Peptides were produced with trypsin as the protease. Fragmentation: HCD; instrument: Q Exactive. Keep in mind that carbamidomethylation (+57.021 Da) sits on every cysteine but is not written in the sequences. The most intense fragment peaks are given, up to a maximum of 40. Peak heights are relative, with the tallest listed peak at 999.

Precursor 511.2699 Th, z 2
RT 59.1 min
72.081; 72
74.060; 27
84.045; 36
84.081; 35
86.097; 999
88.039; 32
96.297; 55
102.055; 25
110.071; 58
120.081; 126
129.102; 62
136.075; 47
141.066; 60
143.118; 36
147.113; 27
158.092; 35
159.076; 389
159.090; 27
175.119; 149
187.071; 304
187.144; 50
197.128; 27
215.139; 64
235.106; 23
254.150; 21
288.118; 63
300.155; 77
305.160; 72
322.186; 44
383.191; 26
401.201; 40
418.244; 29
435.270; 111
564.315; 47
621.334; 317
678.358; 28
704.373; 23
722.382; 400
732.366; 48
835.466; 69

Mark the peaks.
74.06 -> immonium T; 84.05 -> immonium E-H2O; 86.10 -> immonium L/I; 88.04 -> a1; 102.06 -> immonium E; 120.08 -> immonium F; 158.09 -> y1-NH3; 159.08 -> a2; 175.12 -> y1; 187.07 -> b2; 187.14 -> LT-CO internal; 197.13 -> LT-H2O internal; 215.14 -> LT internal; 288.12 -> TGE internal; 300.16 -> b3; 305.16 -> y2-NH3; 322.19 -> y2; 383.19 -> b4-H2O; 401.20 -> b4; 435.27 -> y3; 564.32 -> y4; 621.33 -> y5; 704.37 -> y6-H2O; 722.38 -> y6; 835.47 -> y7

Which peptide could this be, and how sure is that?
- DALTGELFR: confident

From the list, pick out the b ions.
b2, b3 and b4.